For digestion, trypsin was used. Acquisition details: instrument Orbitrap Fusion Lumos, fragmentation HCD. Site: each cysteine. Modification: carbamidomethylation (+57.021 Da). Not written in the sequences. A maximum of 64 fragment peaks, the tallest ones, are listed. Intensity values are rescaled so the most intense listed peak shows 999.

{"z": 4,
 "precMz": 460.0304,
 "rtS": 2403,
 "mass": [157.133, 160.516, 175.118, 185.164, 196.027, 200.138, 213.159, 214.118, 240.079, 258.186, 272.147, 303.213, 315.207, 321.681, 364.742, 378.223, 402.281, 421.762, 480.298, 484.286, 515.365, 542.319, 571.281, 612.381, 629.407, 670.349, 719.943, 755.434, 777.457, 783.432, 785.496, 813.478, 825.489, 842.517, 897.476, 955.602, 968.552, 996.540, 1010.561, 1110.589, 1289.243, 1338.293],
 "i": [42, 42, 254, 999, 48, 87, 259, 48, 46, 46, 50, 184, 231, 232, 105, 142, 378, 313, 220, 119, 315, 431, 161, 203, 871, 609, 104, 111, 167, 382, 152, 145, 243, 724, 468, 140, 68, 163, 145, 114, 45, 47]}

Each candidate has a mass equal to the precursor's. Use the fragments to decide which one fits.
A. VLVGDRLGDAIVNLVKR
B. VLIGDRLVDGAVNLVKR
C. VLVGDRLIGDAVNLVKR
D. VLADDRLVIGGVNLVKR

It is D, VLADDRLVIGGVNLVKR. How many b and y ions does each candidate match? 11 for A, 10 for B, 10 for C and 19 for D.

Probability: 0.99
Peak assignments:
185.164  a_2
629.407  y_5
842.517  y_8
670.349  b_6
542.319  y_15(3+)
783.432  b_7
402.281  y_3
515.365  y_4
421.762  y_8(2+)
213.159  b_2
175.118  y_1
825.489  y_8-NH3
315.207  y_5(2+)
480.298  y_13(3+)
612.381  y_5-NH3
303.213  y_2
777.457  y_14(2+)
785.496  y_7
955.602  y_9
484.286  internal DRLV
755.434  a_7
364.742  y_6(2+)
719.943  y_13(2+)
214.118  internal VN
258.186  y_4(2+)